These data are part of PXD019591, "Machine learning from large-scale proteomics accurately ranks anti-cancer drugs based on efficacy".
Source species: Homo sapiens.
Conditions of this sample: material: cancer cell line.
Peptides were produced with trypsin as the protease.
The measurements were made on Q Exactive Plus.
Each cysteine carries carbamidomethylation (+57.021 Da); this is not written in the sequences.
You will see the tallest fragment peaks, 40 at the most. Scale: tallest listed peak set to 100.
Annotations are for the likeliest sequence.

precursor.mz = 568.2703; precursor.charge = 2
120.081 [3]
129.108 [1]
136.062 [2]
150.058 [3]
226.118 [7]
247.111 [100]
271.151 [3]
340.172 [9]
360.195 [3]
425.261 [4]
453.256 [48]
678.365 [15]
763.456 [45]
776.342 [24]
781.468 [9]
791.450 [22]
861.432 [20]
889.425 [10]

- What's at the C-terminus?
  Residue: methionine (M).

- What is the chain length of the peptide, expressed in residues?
  Peptide length = 9 residues.

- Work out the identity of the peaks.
  150.058 y1 +M
247.111 y2 +P
360.195 y3 +I
271.151 b2 +RN
776.342 b6
889.425 b7 +I
340.172 b3-H3PO4
453.256 b4-H3PO4
678.365 b6-H3PO4
791.450 b7-H3PO4
861.432 a7
226.118 int PQ

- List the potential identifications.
  RNS[Phospho]LPQIPM [0.99]

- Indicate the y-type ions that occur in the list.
  y1, y2 and y3.